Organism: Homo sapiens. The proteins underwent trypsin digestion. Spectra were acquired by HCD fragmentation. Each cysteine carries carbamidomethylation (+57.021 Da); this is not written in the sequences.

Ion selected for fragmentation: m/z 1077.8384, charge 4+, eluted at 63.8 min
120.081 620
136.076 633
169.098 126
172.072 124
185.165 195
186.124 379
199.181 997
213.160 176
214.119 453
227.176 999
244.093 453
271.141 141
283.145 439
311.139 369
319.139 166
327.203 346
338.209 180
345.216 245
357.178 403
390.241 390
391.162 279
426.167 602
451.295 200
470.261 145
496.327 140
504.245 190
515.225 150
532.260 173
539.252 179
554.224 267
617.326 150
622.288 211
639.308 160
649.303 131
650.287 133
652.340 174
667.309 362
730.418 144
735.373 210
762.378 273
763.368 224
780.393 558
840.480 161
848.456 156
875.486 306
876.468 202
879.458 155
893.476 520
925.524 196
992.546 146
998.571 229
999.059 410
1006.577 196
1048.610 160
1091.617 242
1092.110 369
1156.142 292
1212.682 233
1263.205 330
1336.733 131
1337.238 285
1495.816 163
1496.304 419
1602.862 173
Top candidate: IIYFDQILVNVGNFFTLESVFVAPRKGIYSFSFHVIK (0.90)
PTMs: none | Elemental formula: C210H311N47O51 | Cleavages seen: 16 of 36 | Source protein: Cerebellin-4 (CBLN4, Q9NTU7) | Position in protein: 92-128
Peak identities: 496.327 y_4 | 730.418 y_6 | 875.486 y_15++ | 998.571 y_17++ | 1091.617 y_19++ | 1156.142 y_20++ | 1212.682 y_21++ | 1263.205 y_22++ | 1336.733 y_23++ | 1495.816 y_26++ | 227.176 b_2 | 390.241 b_3 | 652.340 b_5 | 780.393 b_6 | 893.476 b_7 | 1006.577 b_8 | 762.378 b_6-H2O | 763.368 b_6-NH3 | 199.181 a_2 | 169.098 int. AP | 172.072 int. GN | 185.165 int. LV-CO | 186.124 int. KG | 213.160 int. LV | 214.119 int. VN | 244.093 int. DQ | 271.141 int. NVG | 283.145 int. YF-CO | 311.139 int. YF | 319.139 int. GNF | 327.203 int. LVN | 357.178 int. DQI | 391.162 int. FDQ | 426.167 int. YFD | 470.261 int. DQIL | 504.245 int. FDQI | 539.252 int. IYFD | 554.224 int. YFDQ | 120.081 imm F | 136.076 imm Y | 1092.110 y_19++ 13C | 1337.238 y_23++ 13C